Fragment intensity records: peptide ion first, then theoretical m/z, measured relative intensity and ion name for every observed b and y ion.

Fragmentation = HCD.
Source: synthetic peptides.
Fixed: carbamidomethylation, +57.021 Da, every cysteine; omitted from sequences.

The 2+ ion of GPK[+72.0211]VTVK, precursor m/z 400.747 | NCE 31
147.113	723	y1
155.081	280	b2
246.181	165	y2
278.160	2	b5(2+)
323.710	26	y5(2+)
347.229	169	y3
355.198	530	b3
372.237	999	y6(2+)
454.266	157	b4
555.314	143	b5
646.413	663	y5
654.382	34	b6
743.466	19	y6

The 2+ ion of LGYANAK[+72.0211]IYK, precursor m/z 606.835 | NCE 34
147.113	897	y1
171.113	192	b2
310.176	394	y2
334.176	228	b3
405.213	36	b4
423.260	250	y3
519.256	28	b5
623.376	318	y4
694.413	288	y5
790.409	63	b7
808.456	797	y6
879.493	999	y7
1042.557	258	y8
1099.578	817	y9

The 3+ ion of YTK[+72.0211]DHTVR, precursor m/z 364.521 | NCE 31
175.119	186	y1
188.121	9	y3(2+)
256.651	124	y4(2+)
265.118	43	b2
274.187	149	y2
290.634	1	b4(2+)
314.164	115	y5(2+)
375.235	235	y3
409.688	1	b6(2+)
414.222	639	y6(2+)
464.746	999	y7(2+)
512.294	281	y4
580.261	4	b4
627.321	477	y5
717.320	1	b5
827.437	35	y6

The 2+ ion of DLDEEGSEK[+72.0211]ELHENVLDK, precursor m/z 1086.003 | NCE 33
147.113	615	y1
229.118	811	b2
262.140	938	y2
344.145	999	b3
375.224	523	y3
473.188	415	b4
474.292	197	y4
588.335	321	y5
602.230	194	b5
717.378	503	y6
785.391	245	y13(2+)
854.437	983	y7
914.434	172	y15(2+)
967.521	676	y8
1096.563	300	y9
1296.679	325	y10
1425.722	267	y11
1512.754	178	y12
1569.776	667	y13
1583.671	223	b13

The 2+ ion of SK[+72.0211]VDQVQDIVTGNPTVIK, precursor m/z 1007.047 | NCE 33
147.113	93	y1
260.197	95	y2
288.155	999	b2
359.265	55	y3
387.224	386	b3
460.313	21	y4
502.251	112	b4
543.277	33	b9(2+)
557.366	504	y5
630.309	130	b5
671.409	72	y6
728.430	171	y7
729.378	114	b6
829.478	311	y8
857.436	17	b7
928.546	289	y9
972.463	37	b8
1041.630	143	y10
1085.547	14	b9
1156.657	204	y11
1184.616	15	b10
1284.716	324	y12
1383.784	152	y13
1511.843	44	y14
1626.870	107	y15
1725.938	40	y16

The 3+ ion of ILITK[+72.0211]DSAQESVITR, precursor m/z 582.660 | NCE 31
175.119	735	y1
227.175	678	b2
276.167	350	y2
288.179	28	y5(2+)
321.215	22	b5(2+)
340.259	83	b3
352.701	14	y6(2+)
378.729	52	b6(2+)
389.251	892	y3
416.730	4	y7(2+)
441.307	82	b4
452.248	8	y8(2+)
457.763	34	b8(2+)
488.319	345	y4
521.793	32	b9(2+)
575.351	999	y5
586.314	77	b10(2+)
629.830	30	b11(2+)
641.423	54	b5
653.336	57	y11(2+)
704.394	941	y6
756.450	187	b6
786.430	15	b14(2+)
832.452	432	y7
843.482	92	b7
903.489	138	y8
914.519	112	b8
990.521	71	y9
1042.578	44	b9
1105.548	154	y10
1171.620	10	b10
1258.652	8	b11

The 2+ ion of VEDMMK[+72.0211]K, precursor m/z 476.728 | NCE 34
147.113	204	y1
229.118	411	b2
305.159	13	y4(2+)
344.145	160	b3
347.229	999	y2
478.269	492	y3
609.310	390	y4
724.337	931	y5
853.379	667	y6

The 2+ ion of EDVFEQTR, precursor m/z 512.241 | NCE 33
175.119	541	y1
245.077	375	b2
276.167	98	y2
344.145	38	b3
404.225	310	y3
491.214	44	b4
533.268	572	y4
680.336	999	y5
779.405	231	y6
894.432	75	y7

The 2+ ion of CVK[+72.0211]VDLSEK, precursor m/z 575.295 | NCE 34
147.113	321	y1
276.155	102	y2
363.187	297	y3
445.745	38	y7(2+)
476.271	349	y4
495.279	25	y8(2+)
591.298	436	y5
690.367	580	y6
890.483	999	y7
989.551	114	y8

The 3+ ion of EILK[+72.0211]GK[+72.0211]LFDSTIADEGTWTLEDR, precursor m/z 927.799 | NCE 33
175.119	523	y1
243.134	297	b2
290.146	388	y2
356.218	62	b3
407.239	34	b6(2+)
419.188	328	y3
463.781	47	b7(2+)
532.273	262	y4
537.316	38	b8(2+)
556.334	184	b4
613.356	58	b5
633.320	674	y5
813.472	348	b6
819.400	511	y6
920.447	287	y7
926.556	330	b7
977.469	877	y8
1073.624	101	b8
1106.511	500	y9
1188.651	121	b9
1221.538	761	y10
1292.575	999	y11
1405.659	205	y12
1593.739	51	y14

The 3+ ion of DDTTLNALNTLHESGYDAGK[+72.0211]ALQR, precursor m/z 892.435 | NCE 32
175.119	882	y1
231.061	583	b2
303.178	147	y2
332.109	219	b3
372.722	15	y6(2+)
416.262	161	y3
433.157	246	b4
487.299	162	y4
546.241	53	b5
660.284	98	b6
719.844	41	b13(2+)
731.321	315	b7
744.436	286	y6
752.363	202	y13(2+)
808.905	98	y14(2+)
815.473	632	y7
859.429	155	y15(2+)
916.450	353	y16(2+)
930.500	208	y8
972.992	158	y17(2+)
1008.511	424	y18(2+)
1059.495	41	b10
1065.532	999	y19(2+)
1093.564	108	y9
1122.074	401	y20(2+)
1130.522	51	b21(2+)
1150.585	139	y10
1172.579	236	b11
1172.598	236	y21(2+)
1223.122	17	y22(2+)
1237.617	262	y11
1366.660	237	y12
1503.719	433	y13
1616.803	69	y14
1717.850	52	y15
1831.893	11	y16

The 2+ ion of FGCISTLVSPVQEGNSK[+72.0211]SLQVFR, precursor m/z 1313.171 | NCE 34
175.119	264	y1
322.187	168	y2
1207.643	376	y10
1336.686	185	y11
1464.744	220	y12
1660.865	999	y14
1747.897	737	y15
1846.966	346	y16